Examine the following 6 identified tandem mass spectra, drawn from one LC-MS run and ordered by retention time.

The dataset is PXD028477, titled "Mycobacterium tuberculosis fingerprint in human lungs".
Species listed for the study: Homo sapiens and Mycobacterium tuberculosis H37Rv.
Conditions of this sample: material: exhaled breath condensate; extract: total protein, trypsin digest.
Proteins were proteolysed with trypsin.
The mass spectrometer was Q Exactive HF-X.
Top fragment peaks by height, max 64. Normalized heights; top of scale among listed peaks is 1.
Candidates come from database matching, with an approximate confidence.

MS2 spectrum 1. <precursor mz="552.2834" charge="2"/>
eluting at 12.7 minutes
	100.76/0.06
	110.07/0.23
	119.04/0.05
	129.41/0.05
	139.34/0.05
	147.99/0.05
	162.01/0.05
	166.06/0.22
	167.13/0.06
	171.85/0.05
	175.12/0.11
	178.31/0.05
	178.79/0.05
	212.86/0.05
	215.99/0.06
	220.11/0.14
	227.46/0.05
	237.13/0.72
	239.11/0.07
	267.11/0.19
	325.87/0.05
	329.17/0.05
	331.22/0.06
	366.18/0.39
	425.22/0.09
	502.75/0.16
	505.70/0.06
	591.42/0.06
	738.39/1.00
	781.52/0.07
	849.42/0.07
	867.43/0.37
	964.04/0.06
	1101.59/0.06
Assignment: VHEPHETVR
Certainty: 0.95
Runners-up: none close
Formula: C47H74N16O15
Calculated monoisotopic mass: 1102.5520 Da
Matched intensity: 69%
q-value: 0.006
Peak identities:
	100.76/0.06 [?]
	110.07/0.23 [Imm-H]
	119.04/0.05 [?]
	129.41/0.05 [?]
	139.34/0.05 [?]
	147.99/0.05 [?]
	162.01/0.05 [?]
	166.06/0.22 [?]
	167.13/0.06 [?]
	171.85/0.05 [?]
	175.12/0.11 [y1]
	178.31/0.05 [?]
	178.79/0.05 [?]
	212.86/0.05 [?]
	215.99/0.06 [?]
	220.11/0.14 [?]
	227.46/0.05 [?]
	237.13/0.72 [b2]
	239.11/0.07 [HE-CO internal]
	267.11/0.19 [HE internal]
	325.87/0.05 [?]
	329.17/0.05 [?]
	331.22/0.06 [?]
	366.18/0.39 [b3]
	425.22/0.09 [y7-H2O(2+)]
	502.75/0.16 [y8(2+)]
	505.70/0.06 [?]
	591.42/0.06 [?]
	738.39/1.00 [y6]
	781.52/0.07 [?]
	849.42/0.07 [y7-H2O]
	867.43/0.37 [y7]
	964.04/0.06 [?]
	1101.59/0.06 [?]

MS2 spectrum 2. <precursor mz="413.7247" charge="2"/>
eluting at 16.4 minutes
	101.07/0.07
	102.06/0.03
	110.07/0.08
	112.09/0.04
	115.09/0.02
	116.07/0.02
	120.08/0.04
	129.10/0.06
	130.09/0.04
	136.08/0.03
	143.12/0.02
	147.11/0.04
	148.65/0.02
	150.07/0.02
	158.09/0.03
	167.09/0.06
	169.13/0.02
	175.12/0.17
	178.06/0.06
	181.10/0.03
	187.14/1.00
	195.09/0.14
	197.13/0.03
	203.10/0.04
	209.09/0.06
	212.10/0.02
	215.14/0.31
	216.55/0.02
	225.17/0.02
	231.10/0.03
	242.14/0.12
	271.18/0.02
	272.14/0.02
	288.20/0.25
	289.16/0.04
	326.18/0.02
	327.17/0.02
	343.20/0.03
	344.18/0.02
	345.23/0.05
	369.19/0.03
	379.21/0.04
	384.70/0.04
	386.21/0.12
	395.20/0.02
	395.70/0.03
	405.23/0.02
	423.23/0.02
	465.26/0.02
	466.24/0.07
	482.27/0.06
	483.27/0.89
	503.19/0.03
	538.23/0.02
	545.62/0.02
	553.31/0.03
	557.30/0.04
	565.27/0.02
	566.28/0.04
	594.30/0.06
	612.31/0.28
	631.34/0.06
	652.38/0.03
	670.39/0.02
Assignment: TLEPPNR
Certainty: 0.99
Runners-up: none close
Formula: C35H59N11O12
Calculated monoisotopic mass: 825.4345 Da
Matched intensity: 64%
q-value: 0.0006
Peak identities:
	101.07/0.07 [?]
	102.06/0.03 [Imm-E]
	110.07/0.08 [?]
	112.09/0.04 [Imm-R-NH3]
	115.09/0.02 [?]
	116.07/0.02 [?]
	120.08/0.04 [?]
	129.10/0.06 [?]
	130.09/0.04 [?]
	136.08/0.03 [?]
	143.12/0.02 [?]
	147.11/0.04 [?]
	148.65/0.02 [?]
	150.07/0.02 [?]
	158.09/0.03 [y1-NH3]
	167.09/0.06 [?]
	169.13/0.02 [?]
	175.12/0.17 [y1]
	178.06/0.06 [?]
	181.10/0.03 [?]
	187.14/1.00 [a2]
	195.09/0.14 [?]
	197.13/0.03 [b2-H2O]
	203.10/0.04 [?]
	209.09/0.06 [?]
	212.10/0.02 [PN internal]
	215.14/0.31 [b2]
	216.55/0.02 [?]
	225.17/0.02 [?]
	231.10/0.03 [?]
	242.14/0.12 [y4(2+)]
	271.18/0.02 [?]
	272.14/0.02 [y2-NH3]
	288.20/0.25 [?]
	289.16/0.04 [y2]
	326.18/0.02 [?]
	327.17/0.02 [?]
	343.20/0.03 [?]
	344.18/0.02 [b3]
	345.23/0.05 [?]
	369.19/0.03 [y3-NH3]
	379.21/0.04 [?]
	384.70/0.04 [?]
	386.21/0.12 [y3]
	395.20/0.02 [?]
	395.70/0.03 [?]
	405.23/0.02 [?]
	423.23/0.02 [?]
	465.26/0.02 [y4-H2O]
	466.24/0.07 [y4-NH3]
	482.27/0.06 [?]
	483.27/0.89 [y4]
	503.19/0.03 [?]
	538.23/0.02 [?]
	545.62/0.02 [?]
	553.31/0.03 [?]
	557.30/0.04 [?]
	565.27/0.02 [?]
	566.28/0.04 [?]
	594.30/0.06 [y5-H2O]
	612.31/0.28 [y5]
	631.34/0.06 [?]
	652.38/0.03 [?]
	670.39/0.02 [?]

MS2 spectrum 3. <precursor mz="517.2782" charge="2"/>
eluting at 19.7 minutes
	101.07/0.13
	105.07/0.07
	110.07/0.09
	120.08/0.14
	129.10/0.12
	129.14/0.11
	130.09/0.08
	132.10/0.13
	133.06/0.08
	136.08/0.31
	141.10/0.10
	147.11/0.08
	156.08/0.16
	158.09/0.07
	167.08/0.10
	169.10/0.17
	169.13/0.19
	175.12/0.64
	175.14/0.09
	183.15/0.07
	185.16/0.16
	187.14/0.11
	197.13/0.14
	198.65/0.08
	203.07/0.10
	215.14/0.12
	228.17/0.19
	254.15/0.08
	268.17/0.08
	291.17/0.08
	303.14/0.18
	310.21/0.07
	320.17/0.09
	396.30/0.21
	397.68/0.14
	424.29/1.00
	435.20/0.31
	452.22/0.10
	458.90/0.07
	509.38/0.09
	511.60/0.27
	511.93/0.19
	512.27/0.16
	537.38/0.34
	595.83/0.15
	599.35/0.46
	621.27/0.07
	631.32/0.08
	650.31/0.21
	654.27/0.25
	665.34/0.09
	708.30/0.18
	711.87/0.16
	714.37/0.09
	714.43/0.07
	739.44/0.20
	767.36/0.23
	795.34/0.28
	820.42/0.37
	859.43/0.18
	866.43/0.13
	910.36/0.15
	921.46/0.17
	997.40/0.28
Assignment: YRDPVLDR
Certainty: 0.90
Runners-up: none close
Formula: C45H72N14O14
Calculated monoisotopic mass: 1032.5352 Da
Matched intensity: 22%
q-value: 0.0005
Peak identities:
	101.07/0.13 [?]
	105.07/0.07 [?]
	110.07/0.09 [?]
	120.08/0.14 [?]
	129.10/0.12 [?]
	129.14/0.11 [?]
	130.09/0.08 [?]
	132.10/0.13 [?]
	133.06/0.08 [?]
	136.08/0.31 [Imm-Y]
	141.10/0.10 [?]
	147.11/0.08 [?]
	156.08/0.16 [?]
	158.09/0.07 [y1-NH3]
	167.08/0.10 [?]
	169.10/0.17 [?]
	169.13/0.19 [?]
	175.12/0.64 [y1]
	175.14/0.09 [?]
	183.15/0.07 [?]
	185.16/0.16 [?]
	187.14/0.11 [?]
	197.13/0.14 [?]
	198.65/0.08 [?]
	203.07/0.10 [?]
	215.14/0.12 [?]
	228.17/0.19 [?]
	254.15/0.08 [?]
	268.17/0.08 [?]
	291.17/0.08 [?]
	303.14/0.18 [b2-NH3]
	310.21/0.07 [PVL internal]
	320.17/0.09 [b2]
	396.30/0.21 [?]
	397.68/0.14 [?]
	424.29/1.00 [?]
	435.20/0.31 [b3]
	452.22/0.10 [?]
	458.90/0.07 [?]
	509.38/0.09 [?]
	511.60/0.27 [?]
	511.93/0.19 [?]
	512.27/0.16 [?]
	537.38/0.34 [?]
	595.83/0.15 [?]
	599.35/0.46 [y5]
	621.27/0.07 [?]
	631.32/0.08 [b5]
	650.31/0.21 [?]
	654.27/0.25 [?]
	665.34/0.09 [?]
	708.30/0.18 [?]
	711.87/0.16 [?]
	714.37/0.09 [y6]
	714.43/0.07 [?]
	739.44/0.20 [?]
	767.36/0.23 [?]
	795.34/0.28 [?]
	820.42/0.37 [?]
	859.43/0.18 [b7]
	866.43/0.13 [?]
	910.36/0.15 [?]
	921.46/0.17 [?]
	997.40/0.28 [?]

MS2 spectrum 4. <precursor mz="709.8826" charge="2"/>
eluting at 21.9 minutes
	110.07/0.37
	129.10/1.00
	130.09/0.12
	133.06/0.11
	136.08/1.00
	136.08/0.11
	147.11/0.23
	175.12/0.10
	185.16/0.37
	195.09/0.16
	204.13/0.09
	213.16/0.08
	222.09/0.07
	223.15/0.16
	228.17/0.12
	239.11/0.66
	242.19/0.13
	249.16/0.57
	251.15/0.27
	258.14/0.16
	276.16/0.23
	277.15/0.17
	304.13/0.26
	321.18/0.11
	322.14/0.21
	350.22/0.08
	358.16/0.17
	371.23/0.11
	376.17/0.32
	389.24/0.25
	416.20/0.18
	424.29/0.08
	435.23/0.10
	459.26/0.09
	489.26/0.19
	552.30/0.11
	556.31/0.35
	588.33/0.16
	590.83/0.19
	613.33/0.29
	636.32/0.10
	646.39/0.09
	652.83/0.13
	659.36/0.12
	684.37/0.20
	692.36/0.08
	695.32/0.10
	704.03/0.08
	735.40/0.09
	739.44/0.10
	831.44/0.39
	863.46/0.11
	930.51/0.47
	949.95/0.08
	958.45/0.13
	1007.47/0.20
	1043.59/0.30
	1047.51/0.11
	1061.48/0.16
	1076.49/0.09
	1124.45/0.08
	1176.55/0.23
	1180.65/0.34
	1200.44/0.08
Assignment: THHLVFAGPPGTGK
Certainty: 0.99
Runners-up: none close
Formula: C65H99N19O17
Calculated monoisotopic mass: 1417.7466 Da
Matched intensity: 47%
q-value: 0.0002
Peak identities:
	110.07/0.37 [Imm-H]
	129.10/1.00 [y1-H2O]
	130.09/0.12 [y1-NH3]
	133.06/0.11 [?]
	136.08/1.00 [?]
	136.08/0.11 [?]
	147.11/0.23 [y1]
	175.12/0.10 [?]
	185.16/0.37 [?]
	195.09/0.16 [?]
	204.13/0.09 [y2]
	213.16/0.08 [?]
	222.09/0.07 [?]
	223.15/0.16 [?]
	228.17/0.12 [?]
	239.11/0.66 [b2]
	242.19/0.13 [?]
	249.16/0.57 [?]
	251.15/0.27 [?]
	258.14/0.16 [?]
	276.16/0.23 [?]
	277.15/0.17 [?]
	304.13/0.26 [?]
	321.18/0.11 [?]
	322.14/0.21 [?]
	350.22/0.08 [HLV internal]
	358.16/0.17 [b3-H2O]
	371.23/0.11 [?]
	376.17/0.32 [b3]
	389.24/0.25 [?]
	416.20/0.18 [?]
	424.29/0.08 [?]
	435.23/0.10 [?]
	459.26/0.09 [y5]
	489.26/0.19 [b4]
	552.30/0.11 [?]
	556.31/0.35 [y6]
	588.33/0.16 [b5]
	590.83/0.19 [y12(2+)]
	613.33/0.29 [y7]
	636.32/0.10 [?]
	646.39/0.09 [?]
	652.83/0.13 [?]
	659.36/0.12 [y13(2+)]
	684.37/0.20 [y8]
	692.36/0.08 [?]
	695.32/0.10 [?]
	704.03/0.08 [?]
	735.40/0.09 [b6]
	739.44/0.10 [?]
	831.44/0.39 [y9]
	863.46/0.11 [b8]
	930.51/0.47 [y10]
	949.95/0.08 [?]
	958.45/0.13 [?]
	1007.47/0.20 [?]
	1043.59/0.30 [y11]
	1047.51/0.11 [?]
	1061.48/0.16 [?]
	1076.49/0.09 [?]
	1124.45/0.08 [?]
	1176.55/0.23 [?]
	1180.65/0.34 [y12]
	1200.44/0.08 [?]

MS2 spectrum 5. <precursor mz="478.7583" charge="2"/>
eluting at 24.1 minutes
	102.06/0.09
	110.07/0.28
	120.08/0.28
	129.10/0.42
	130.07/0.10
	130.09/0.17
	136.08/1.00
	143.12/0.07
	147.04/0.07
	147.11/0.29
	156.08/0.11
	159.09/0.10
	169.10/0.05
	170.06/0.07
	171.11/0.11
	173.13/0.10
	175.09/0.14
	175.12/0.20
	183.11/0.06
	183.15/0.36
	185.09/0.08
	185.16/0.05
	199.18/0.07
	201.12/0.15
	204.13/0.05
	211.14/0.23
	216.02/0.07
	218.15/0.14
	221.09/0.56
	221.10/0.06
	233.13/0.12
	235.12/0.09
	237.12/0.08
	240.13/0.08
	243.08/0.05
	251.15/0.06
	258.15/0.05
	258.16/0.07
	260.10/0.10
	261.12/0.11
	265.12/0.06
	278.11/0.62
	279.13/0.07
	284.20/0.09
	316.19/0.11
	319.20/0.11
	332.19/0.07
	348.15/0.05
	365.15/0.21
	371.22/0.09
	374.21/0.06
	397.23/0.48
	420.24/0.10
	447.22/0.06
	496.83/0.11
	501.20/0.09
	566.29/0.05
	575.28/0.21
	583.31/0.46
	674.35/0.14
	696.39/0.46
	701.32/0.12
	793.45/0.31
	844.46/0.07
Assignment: YPLYTTAK
Certainty: 0.99
Runners-up: none close
Formula: C46H69N9O13
Calculated monoisotopic mass: 955.5015 Da
Matched intensity: 41%
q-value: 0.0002
Peak identities:
	102.06/0.09 [?]
	110.07/0.28 [?]
	120.08/0.28 [?]
	129.10/0.42 [y1-H2O]
	130.07/0.10 [?]
	130.09/0.17 [y1-NH3]
	136.08/1.00 [Imm-Y]
	143.12/0.07 [?]
	147.04/0.07 [?]
	147.11/0.29 [y1]
	156.08/0.11 [?]
	159.09/0.10 [?]
	169.10/0.05 [?]
	170.06/0.07 [?]
	171.11/0.11 [?]
	173.13/0.10 [?]
	175.09/0.14 [?]
	175.12/0.20 [?]
	183.11/0.06 [?]
	183.15/0.36 [?]
	185.09/0.08 [?]
	185.16/0.05 [?]
	199.18/0.07 [?]
	201.12/0.15 [y2-NH3]
	204.13/0.05 [?]
	211.14/0.23 [?]
	216.02/0.07 [?]
	218.15/0.14 [y2]
	221.09/0.56 [?]
	221.10/0.06 [?]
	233.13/0.12 [a2]
	235.12/0.09 [?]
	237.12/0.08 [?]
	240.13/0.08 [?]
	243.08/0.05 [?]
	251.15/0.06 [?]
	258.15/0.05 [?]
	258.16/0.07 [?]
	260.10/0.10 [?]
	261.12/0.11 [b2]
	265.12/0.06 [?]
	278.11/0.62 [?]
	279.13/0.07 [?]
	284.20/0.09 [?]
	316.19/0.11 [?]
	319.20/0.11 [y3]
	332.19/0.07 [?]
	348.15/0.05 [?]
	365.15/0.21 [?]
	371.22/0.09 [?]
	374.21/0.06 [b3]
	397.23/0.48 [y7(2+)]
	420.24/0.10 [y4]
	447.22/0.06 [?]
	496.83/0.11 [?]
	501.20/0.09 [?]
	566.29/0.05 [?]
	575.28/0.21 [?]
	583.31/0.46 [y5]
	674.35/0.14 [?]
	696.39/0.46 [y6]
	701.32/0.12 [?]
	793.45/0.31 [y7]
	844.46/0.07 [?]

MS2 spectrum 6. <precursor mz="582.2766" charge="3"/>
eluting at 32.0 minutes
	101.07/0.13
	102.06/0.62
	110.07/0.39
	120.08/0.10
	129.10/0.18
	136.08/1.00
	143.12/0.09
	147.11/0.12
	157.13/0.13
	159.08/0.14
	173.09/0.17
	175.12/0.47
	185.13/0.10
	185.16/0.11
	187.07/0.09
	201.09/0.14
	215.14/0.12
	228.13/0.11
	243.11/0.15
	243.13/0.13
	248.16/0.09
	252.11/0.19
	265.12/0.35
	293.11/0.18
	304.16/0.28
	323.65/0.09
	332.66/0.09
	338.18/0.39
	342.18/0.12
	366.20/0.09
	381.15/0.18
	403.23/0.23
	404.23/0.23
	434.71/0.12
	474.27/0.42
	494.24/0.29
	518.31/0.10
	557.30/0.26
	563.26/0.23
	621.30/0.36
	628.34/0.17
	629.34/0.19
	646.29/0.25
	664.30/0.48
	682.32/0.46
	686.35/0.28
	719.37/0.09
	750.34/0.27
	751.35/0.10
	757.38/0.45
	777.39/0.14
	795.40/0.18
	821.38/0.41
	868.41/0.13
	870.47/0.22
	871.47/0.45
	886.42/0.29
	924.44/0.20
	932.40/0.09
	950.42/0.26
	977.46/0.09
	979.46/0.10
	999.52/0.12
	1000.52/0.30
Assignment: HNELSTLEAEM[Oxidation]AVER
Certainty: 0.99
Runners-up: none close
Formula: C71H117N21O28S
Calculated monoisotopic mass: 1743.8098 Da
Matched intensity: 51%
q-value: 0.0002
Peak identities:
	101.07/0.13 [?]
	102.06/0.62 [Imm-E]
	110.07/0.39 [Imm-H]
	120.08/0.10 [?]
	129.10/0.18 [?]
	136.08/1.00 [?]
	143.12/0.09 [?]
	147.11/0.12 [?]
	157.13/0.13 [?]
	159.08/0.14 [?]
	173.09/0.17 [?]
	175.12/0.47 [y1]
	185.13/0.10 [?]
	185.16/0.11 [?]
	187.07/0.09 [?]
	201.09/0.14 [?]
	215.14/0.12 [?]
	228.13/0.11 [?]
	243.11/0.15 [?]
	243.13/0.13 [?]
	248.16/0.09 [?]
	252.11/0.19 [b2]
	265.12/0.35 [?]
	293.11/0.18 [?]
	304.16/0.28 [y2]
	323.65/0.09 [?]
	332.66/0.09 [b6-H2O(2+)]
	338.18/0.39 [?]
	342.18/0.12 [?]
	366.20/0.09 [?]
	381.15/0.18 [b3]
	403.23/0.23 [y3]
	404.23/0.23 [?]
	434.71/0.12 [?]
	474.27/0.42 [y4]
	494.24/0.29 [b4]
	518.31/0.10 [?]
	557.30/0.26 [y5-CH4SO]
	563.26/0.23 [b5-H2O]
	621.30/0.36 [y5]
	628.34/0.17 [?]
	629.34/0.19 [?]
	646.29/0.25 [?]
	664.30/0.48 [b6-H2O]
	682.32/0.46 [b6]
	686.35/0.28 [y6-CH4SO]
	719.37/0.09 [?]
	750.34/0.27 [y6]
	751.35/0.10 [?]
	757.38/0.45 [y7-CH4SO]
	777.39/0.14 [b7-H2O]
	795.40/0.18 [b7]
	821.38/0.41 [y7]
	868.41/0.13 [?]
	870.47/0.22 [?]
	871.47/0.45 [?]
	886.42/0.29 [y8-CH4SO]
	924.44/0.20 [b8]
	932.40/0.09 [?]
	950.42/0.26 [y8]
	977.46/0.09 [?]
	979.46/0.10 [?]
	999.52/0.12 [?]
	1000.52/0.30 [?]